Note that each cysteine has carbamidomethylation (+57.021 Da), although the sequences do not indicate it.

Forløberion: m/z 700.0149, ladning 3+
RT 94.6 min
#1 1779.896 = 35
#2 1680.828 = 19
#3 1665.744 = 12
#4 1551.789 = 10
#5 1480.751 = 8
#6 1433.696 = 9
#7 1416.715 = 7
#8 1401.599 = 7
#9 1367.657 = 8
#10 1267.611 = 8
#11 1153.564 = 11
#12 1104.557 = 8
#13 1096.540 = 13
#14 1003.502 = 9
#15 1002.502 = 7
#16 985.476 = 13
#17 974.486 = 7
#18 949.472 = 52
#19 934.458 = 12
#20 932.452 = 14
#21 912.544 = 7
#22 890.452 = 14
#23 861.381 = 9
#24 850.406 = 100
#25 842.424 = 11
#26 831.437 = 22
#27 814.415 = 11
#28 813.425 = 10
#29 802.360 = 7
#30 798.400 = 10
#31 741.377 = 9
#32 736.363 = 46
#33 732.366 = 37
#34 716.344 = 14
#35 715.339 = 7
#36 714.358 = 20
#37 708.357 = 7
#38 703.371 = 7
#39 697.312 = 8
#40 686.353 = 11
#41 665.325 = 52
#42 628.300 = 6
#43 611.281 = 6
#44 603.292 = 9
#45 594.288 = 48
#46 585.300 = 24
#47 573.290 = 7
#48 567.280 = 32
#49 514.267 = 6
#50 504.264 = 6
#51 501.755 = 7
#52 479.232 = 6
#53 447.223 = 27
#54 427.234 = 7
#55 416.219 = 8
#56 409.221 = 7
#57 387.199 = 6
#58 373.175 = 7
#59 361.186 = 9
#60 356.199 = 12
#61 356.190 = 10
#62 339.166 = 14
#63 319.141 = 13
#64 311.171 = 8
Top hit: QNLASAFVNGFVNAAFGQDK - almost certain, 99%
Modified residues: none | Error: -2.4 ppm | Share of listed intensity explained: 64% | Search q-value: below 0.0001 | Precursor neutral mass: 2097.023 Da
Marked peaks: y4 at 447.223, y5 at 594.288, y6 at 665.325, y7 at 736.363, y8 at 850.406, y9 at 949.472, y10 at 1096.540, y11 at 1153.564, y12 at 1267.611, b3 at 356.190, b4 at 427.234, b5 at 514.267, b6 at 585.300, b7 at 732.366, b8 at 831.437, b10 at 1002.502, b14 at 1433.696, y3-NH3 at 373.175, y9-NH3 at 932.452, b3-NH3 at 339.166, b4-H2O at 409.221, b6-H2O at 567.280, b7-H2O at 714.358, b7-NH3 at 715.339, b8-H2O at 813.425, b8-NH3 at 814.415, internal NGF at 319.141, internal FVN at 361.186
Probably mixed in: FGIVEALMTTVHSYTATQK/3 at m/z 699.69, with y7 at 798.400, y12 at 1367.657, y13 at 1480.751, y14 at 1551.789, y15 at 1680.828, y16 at 1779.896

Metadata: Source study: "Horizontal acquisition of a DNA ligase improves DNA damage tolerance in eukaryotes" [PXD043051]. The sample was obtained from Adineta vaga. Recorded for this sample: material: whole animal soluble protein extract. Protease for the digest: trypsin. The peptides were measured on timsTOF Pro.